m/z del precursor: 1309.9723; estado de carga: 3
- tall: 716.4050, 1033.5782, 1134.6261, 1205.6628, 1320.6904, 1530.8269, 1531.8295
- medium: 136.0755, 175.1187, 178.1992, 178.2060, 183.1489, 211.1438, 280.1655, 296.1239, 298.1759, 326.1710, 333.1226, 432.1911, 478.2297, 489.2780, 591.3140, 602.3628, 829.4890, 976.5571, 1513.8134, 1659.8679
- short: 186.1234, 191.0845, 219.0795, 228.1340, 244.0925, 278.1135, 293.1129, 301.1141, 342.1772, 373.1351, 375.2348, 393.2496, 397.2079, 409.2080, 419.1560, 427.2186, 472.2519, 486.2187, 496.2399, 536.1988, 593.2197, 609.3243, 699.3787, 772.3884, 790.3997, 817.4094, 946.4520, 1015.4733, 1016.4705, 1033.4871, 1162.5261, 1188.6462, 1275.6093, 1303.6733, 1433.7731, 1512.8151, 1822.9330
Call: ESPLSLYNEELVSMNVQGDYEPIDATGFININSLR
Est. probability: 99%
Modified residues: none; Calculated mass: 3926.8884 Da; Explained intensity: 92%; Protein: Argininosuccinate synthase (Ass1, P16460); Stretches of unproven order: E1-L4, S5-Y7, N8-E9, V12-D19, S33-L34
Matched peaks: immonium Y 136.0755, y(1) 175.1187, int(PL-CO) 183.1489, int(SM-CO) 191.0845, int(PL) 211.1438, int(SM) 219.0795, int(VQ) 228.1340, int(NE) 244.0925, int(YN) 278.1135, int(SPL-H2O) 280.1655, int(YE) 293.1129, b(3)-H2O 296.1239, int(SPL) 298.1759, int(QGD) 301.1141, int(PID) 326.1710, int(SMN) 333.1226, int(NVQ) 342.1772, int(NEE) 373.1351, y(3) 375.2348, int(PIDA) 397.2079, b(4)-H2O 409.2080, b(4) 427.2186, int(VSMN) 432.1911, y(4)-NH3 472.2519, int(SLYN) 478.2297, int(NEEL) 486.2187, y(4) 489.2780, b(5)-H2O 496.2399, int(YNEE) 536.1988, y(5) 602.3628, b(6)-H2O 609.3243, y(6)-NH3 699.3787, y(6) 716.4050, b(7)-H2O 772.3884, b(7) 790.3997, y(7) 829.4890, y(8) 976.5571, b(9)-H2O 1015.4733, b(9)-H2O 13C 1016.4705, b(9) 1033.4871, y(9) 1033.5782, y(10) 1134.6261, b(10) 1162.5261, y(11)-NH3 1188.6462, y(11) 1205.6628, b(11) 1275.6093, y(12)-NH3 1303.6733, y(12) 1320.6904, y(13) 1433.7731, y(14)-H2O 1512.8151, y(14)-NH3 1513.8134, y(14) 1530.8269, y(14) 13C 1531.8295, y(15) 1659.8679, y(16) 1822.9330

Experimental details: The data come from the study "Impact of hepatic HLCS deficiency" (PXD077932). Species of origin: Mus musculus. Protein digestion was performed with trypsin. Spectra from Orbitrap Fusion Lumos, fragmentation method HCD.